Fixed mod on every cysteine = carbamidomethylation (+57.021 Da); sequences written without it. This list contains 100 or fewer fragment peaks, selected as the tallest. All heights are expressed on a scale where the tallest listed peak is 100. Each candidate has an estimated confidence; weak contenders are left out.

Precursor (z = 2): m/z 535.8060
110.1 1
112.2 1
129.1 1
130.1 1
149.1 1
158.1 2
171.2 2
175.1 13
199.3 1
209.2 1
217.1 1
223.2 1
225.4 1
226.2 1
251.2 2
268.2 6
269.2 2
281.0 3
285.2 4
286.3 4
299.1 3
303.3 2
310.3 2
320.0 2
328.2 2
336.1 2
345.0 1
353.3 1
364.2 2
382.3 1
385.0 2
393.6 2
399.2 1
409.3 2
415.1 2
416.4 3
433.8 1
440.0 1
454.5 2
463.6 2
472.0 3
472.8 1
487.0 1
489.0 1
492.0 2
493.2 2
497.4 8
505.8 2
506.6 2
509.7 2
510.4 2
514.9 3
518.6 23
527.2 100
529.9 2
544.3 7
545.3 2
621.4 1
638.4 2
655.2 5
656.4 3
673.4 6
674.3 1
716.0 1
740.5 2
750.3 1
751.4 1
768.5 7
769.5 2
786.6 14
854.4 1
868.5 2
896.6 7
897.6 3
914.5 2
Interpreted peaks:
y1 175.1
y2 303.3
y3 416.4
y4 544.3
y5 673.4
y6 786.6
y7++ 472.0
b7 896.6
b2-NH3 268.2
b4-NH3 510.4
b5-NH3 638.4
a6 740.5
a7 868.5
y4 iso1 545.3
y5 iso1 674.3
b7 iso1 897.6
Best hit: QRIEQLQR
Chance of being right: 0.99
PTMs: none; Formula: C44H79N17O14; Calculated monoisotopic mass: 1069.5992 Da; Precursor mass error: -1.7 ppm; Intensity explained: 24%; Backbone bonds with an ion: 7 of 7; From protein: Oxysterol-binding protein-related protein 3 (OSBPL3, Q9H4L5); Position in protein: 830-837; Precursor neutral mass: 1069.597 Da

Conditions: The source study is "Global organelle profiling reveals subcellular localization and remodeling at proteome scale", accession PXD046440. The study covers Homo sapiens and Human coronavirus OC43. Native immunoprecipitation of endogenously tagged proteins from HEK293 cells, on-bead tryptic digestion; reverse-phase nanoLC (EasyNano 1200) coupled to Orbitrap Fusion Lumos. Experimental condition: strain: HEK293; material: cells. For digestion, trypsin was used. Instrument = Orbitrap Fusion Lumos; fragmentation = HCD. Fragment tolerance: 0.5 m/z.